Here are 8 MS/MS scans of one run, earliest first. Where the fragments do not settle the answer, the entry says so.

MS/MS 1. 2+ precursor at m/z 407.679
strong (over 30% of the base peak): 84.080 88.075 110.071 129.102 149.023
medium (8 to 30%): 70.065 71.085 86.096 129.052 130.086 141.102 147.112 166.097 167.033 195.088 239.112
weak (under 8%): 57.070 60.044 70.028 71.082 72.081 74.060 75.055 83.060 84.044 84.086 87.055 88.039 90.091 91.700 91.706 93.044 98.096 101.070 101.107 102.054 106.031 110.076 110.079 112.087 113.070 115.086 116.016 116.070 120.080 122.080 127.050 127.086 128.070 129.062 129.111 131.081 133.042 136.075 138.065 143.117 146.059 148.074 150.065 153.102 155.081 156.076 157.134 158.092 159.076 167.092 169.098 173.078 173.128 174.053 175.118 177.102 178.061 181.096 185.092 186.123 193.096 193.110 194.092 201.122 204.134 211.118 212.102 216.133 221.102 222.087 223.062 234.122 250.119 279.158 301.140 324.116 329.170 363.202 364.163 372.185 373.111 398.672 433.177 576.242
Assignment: no peptide assigned

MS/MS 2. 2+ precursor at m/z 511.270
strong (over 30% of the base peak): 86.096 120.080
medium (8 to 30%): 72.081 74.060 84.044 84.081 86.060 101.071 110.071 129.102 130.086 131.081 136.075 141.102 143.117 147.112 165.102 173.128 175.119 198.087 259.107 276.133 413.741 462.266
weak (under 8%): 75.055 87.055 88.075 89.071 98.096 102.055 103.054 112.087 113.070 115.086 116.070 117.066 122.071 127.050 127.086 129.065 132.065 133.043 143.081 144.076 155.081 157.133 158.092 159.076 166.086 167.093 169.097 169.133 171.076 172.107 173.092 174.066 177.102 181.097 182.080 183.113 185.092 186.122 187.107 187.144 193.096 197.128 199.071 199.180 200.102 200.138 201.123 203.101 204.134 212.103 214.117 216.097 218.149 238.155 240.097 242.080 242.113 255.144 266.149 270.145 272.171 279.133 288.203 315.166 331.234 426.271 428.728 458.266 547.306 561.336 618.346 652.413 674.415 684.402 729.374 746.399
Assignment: FQQASELAK, 85% or none of these, 15%
Modifications: none; Chemical formula: C45H72N12O15; Backbone bonds with an ion: 6 of 8; Termini: one end was not made by the enzyme; Residues whose order the peaks leave open: F1-Q2, S5-E6
Peaks accounted for: 84.044 is immonium E-H2O | 84.081 is immonium K-NH3 | 86.096 is immonium L/I | 101.071 is immonium Q | 102.055 is immonium E | 120.080 is immonium F | 129.102 is y1-H2O | 130.086 is y1-NH3 | 147.112 is y1 | 200.138 is y2-H2O | 201.123 is y2-NH3 | 218.149 is y2 | 259.107 is b2-NH3 | 276.133 is b2 | 331.234 is y3 | 428.728 is y8-H2O^2+ | 547.306 is y5 | 618.346 is y6 | 729.374 is y7-NH3 | 746.399 is y7

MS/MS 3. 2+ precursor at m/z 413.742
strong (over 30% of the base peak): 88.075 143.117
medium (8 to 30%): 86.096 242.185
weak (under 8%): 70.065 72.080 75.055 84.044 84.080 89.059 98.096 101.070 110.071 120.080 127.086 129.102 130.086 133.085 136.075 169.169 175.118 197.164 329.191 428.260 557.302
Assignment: (+57.02)-IVEVGPR, 75% or none of these, 25%
Peaks accounted for: 70.065 is immonium P | 72.080 is immonium V | 84.044 is immonium E-H2O | 86.096 is immonium L/I | 143.117 is a1 | 175.118 is y1 | 242.185 is a2 | 329.191 is y3 | 428.260 is y4 | 557.302 is y5

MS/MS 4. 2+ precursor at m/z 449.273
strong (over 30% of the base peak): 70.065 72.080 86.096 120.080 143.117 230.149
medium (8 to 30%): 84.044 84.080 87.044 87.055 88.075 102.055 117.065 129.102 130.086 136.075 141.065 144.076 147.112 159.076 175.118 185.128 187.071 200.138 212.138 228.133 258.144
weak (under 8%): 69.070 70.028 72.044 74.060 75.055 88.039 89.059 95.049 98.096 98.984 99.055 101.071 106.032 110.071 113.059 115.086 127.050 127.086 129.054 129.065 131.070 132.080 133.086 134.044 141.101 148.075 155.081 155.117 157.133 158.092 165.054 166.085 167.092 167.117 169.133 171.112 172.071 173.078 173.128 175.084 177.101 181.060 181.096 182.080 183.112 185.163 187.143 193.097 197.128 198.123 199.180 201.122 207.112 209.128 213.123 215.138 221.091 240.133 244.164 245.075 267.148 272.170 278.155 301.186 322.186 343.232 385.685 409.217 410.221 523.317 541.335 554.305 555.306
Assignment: unassigned

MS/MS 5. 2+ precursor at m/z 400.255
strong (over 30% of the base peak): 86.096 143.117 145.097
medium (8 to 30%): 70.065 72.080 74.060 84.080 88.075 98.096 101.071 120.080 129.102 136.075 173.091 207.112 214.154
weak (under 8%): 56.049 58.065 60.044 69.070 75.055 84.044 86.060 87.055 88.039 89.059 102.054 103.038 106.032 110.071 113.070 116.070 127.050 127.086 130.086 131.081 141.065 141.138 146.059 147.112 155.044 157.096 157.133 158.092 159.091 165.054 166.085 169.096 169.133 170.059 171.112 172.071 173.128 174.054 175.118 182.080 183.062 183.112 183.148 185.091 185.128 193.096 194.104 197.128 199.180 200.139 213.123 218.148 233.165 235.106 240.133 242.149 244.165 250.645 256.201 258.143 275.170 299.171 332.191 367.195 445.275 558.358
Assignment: not identified

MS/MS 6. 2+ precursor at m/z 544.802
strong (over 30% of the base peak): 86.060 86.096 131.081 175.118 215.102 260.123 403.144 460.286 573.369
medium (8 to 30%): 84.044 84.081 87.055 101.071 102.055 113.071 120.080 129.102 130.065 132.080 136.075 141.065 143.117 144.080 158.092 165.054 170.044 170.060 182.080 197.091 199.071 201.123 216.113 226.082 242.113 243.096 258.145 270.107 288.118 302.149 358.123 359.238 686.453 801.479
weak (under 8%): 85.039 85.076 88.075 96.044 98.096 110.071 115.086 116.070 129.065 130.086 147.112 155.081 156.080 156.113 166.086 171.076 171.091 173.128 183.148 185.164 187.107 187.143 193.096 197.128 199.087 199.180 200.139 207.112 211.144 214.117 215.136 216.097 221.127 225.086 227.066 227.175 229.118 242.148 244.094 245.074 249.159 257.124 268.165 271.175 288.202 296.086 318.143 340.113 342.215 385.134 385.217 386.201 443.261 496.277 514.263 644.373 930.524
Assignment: (+57.02)-TEDIITAIR, 90%
Modifications: carbamidomethylation on the N-terminus; Chemical formula: C46H81N13O17; Backbone bonds with an ion: 8 of 8; Residues whose order the peaks leave open: none
Peaks accounted for: 84.044 is immonium E-H2O | 86.096 is immonium L/I | 102.055 is immonium E | 131.081 is a1 | 158.092 is y1-NH3 | 175.118 is y1 | 187.143 is int(IT-CO) | 197.128 is int(IT-H2O) | 199.180 is int(II-CO) | 201.123 is int(DI-CO) | 215.136 is int(IT) | 227.066 is int(ED-H2O) | 227.175 is int(II) | 229.118 is int(DI) | 245.074 is int(ED) | 260.123 is a2 | 270.107 is b2-H2O | 271.175 is y2-NH3 | 288.118 is b2 | 288.202 is y2 | 342.215 is y3-NH3 | 359.238 is y3 | 385.134 is b3-H2O | 403.144 is b3 | 443.261 is y4-NH3 | 460.286 is y4 | 573.369 is y5 | 686.453 is y6 | 801.479 is y7 | 930.524 is y8

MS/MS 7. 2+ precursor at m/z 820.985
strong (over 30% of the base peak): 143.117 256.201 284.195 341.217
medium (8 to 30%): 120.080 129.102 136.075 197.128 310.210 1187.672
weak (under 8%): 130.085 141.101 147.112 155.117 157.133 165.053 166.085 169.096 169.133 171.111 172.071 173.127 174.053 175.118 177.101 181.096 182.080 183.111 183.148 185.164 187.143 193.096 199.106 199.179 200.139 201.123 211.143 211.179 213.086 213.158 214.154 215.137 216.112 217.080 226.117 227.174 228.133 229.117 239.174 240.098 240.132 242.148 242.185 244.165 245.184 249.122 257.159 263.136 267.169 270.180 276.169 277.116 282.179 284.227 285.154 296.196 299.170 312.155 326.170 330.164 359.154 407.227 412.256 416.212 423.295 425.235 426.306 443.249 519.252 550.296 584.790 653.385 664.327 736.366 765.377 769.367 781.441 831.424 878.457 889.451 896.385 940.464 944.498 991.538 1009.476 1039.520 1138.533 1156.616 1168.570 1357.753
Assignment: (+57.02)-ILGIPVIITEQYPK, 90%
Modifications: carbamidomethylation on the N-terminus; Chemical formula: C78H129N17O21; Backbone bonds with an ion: 11 of 13; Residues whose order the peaks leave open: P5-V6, E10-Q11
Peaks accounted for: 129.102 is y1-H2O | 130.085 is y1-NH3 | 136.075 is immonium Y | 143.117 is a1 | 147.112 is y1 | 169.133 is int(PV-CO) | 171.111 is b1 | 183.148 is int(IP-CO) | 185.164 is int(VI-CO) | 187.143 is int(IT-CO) | 197.128 is int(PV) | 199.179 is int(II-CO) | 211.143 is int(IP) | 213.158 is int(VI) | 215.137 is int(IT) | 227.174 is int(II) | 244.165 is y2 | 256.201 is a2 | 284.195 is b2 | 310.210 is int(IPV) | 341.217 is b3 | 359.154 is int(TEQ) | 407.227 is y3 | 423.295 is int(IPVI) | 653.385 is int(PVIITE) | 664.327 is y5 | 765.377 is y6 | 878.457 is y7 | 991.538 is y8 | 1187.672 is y10 | 1357.753 is y12

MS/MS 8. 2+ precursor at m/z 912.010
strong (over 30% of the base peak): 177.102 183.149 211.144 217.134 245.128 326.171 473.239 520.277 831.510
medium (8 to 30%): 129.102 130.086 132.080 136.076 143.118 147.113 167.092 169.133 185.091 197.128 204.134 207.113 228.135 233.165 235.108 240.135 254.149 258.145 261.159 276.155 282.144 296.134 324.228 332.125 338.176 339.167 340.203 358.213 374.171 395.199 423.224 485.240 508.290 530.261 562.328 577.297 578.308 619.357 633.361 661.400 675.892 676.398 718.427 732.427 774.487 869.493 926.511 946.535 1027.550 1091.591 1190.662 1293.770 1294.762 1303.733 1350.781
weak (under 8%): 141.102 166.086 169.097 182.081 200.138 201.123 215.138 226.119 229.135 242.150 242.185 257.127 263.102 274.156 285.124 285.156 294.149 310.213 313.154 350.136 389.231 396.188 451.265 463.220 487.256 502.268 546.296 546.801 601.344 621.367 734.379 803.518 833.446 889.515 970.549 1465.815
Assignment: FPLDPLITH(+57.02)VLPFEK, 75% or none of these, 25%
Peaks accounted for: 129.102 is y1-H2O | 130.086 is y1-NH3 | 147.113 is y1 | 217.134 is a2 | 245.128 is b2 | 258.145 is y2-H2O | 276.155 is y2 | 310.213 is int(VLP) | 324.228 is int(PLI) | 326.171 is int(PLD) | 340.203 is b3-H2O | 358.213 is b3 | 374.171 is int(PFE) | 423.224 is y3 | 473.239 is b4 | 487.256 is int(LPFE) | 502.268 is y4-H2O | 508.290 is int(ITH(+57.02)V) | 520.277 is y4 | 546.296 is b9^2+ | 546.801 is b9^2+ M+1 | 619.357 is int(PLITH(+57.02)) | 633.361 is y5 | 675.892 is y11^2+ | 676.398 is y11^2+ M+1 | 718.427 is int(PLITH(+57.02)V) | 732.427 is y6 | 926.511 is y7 | 1027.550 is y8 | 1091.591 is b9 | 1190.662 is b10 | 1303.733 is b11 | 1350.781 is y11 | 1465.815 is y12

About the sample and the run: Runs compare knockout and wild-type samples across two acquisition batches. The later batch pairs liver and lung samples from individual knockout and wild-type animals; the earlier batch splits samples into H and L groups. Proteins were digested with trypsin. Fragmentation was done with HCD.